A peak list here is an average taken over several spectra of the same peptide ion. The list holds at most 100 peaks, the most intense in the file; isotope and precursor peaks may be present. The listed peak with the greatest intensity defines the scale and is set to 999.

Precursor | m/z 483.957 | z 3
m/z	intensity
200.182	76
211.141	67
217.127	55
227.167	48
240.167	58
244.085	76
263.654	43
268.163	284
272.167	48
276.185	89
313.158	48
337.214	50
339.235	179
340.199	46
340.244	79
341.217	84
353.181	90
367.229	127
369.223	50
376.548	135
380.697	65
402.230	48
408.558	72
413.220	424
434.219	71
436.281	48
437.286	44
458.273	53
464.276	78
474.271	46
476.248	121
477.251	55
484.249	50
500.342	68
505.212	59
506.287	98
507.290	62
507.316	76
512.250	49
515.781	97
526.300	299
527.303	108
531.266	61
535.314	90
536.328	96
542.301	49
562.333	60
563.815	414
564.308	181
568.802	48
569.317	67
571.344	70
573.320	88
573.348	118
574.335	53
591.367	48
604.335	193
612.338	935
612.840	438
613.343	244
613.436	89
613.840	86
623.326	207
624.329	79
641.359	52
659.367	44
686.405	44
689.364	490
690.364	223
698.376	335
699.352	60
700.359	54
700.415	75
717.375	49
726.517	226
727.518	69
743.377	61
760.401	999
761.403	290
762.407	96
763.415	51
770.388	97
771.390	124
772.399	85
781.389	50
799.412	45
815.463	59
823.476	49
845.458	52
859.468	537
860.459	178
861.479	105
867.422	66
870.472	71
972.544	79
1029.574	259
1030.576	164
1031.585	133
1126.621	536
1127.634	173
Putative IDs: {"ILPPGLVAYLHTR": "confident, 99%"}
PTMs: none | Cleavages seen: 9 of 12 | Stretches of unproven order: H11-R13
Explained peaks: 211.141: int LP | 227.167: b2 | 263.654: y4^2 | 268.163: int PGL | 341.217: int GLVA | 367.229: int PGLV | 380.697: y6^2 | 408.558: y11^3 | 413.220: y3 | 464.276: int PPGLV | 506.287: y9-H2O^2 | 526.300: y4 | 527.303: y4 M+1 | 535.314: int PPGLVA | 563.815: y10^2 | 564.308: y10^2 M+1 | 591.367: b6 | 612.338: y11^2 | 612.840: y11^2 M+1 | 613.343: y11^2 M+2 | 613.840: y11^2 M+3 | 689.364: y5 | 690.364: y5 M+1 | 743.377: y6-NH3 | 760.401: y6 | 761.403: y6 M+1 | 762.407: y6 M+2 | 763.415: y6 M+3 | 859.468: y7 | 860.459: y7 M+1 | 972.544: y8 | 1029.574: y9 | 1030.576: y9 M+1 | 1031.585: y9 M+2 | 1126.621: y10 | 1127.634: y10 M+1

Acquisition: In terms of species, the sample is from Zea mays. Precursors were fragmented using CID.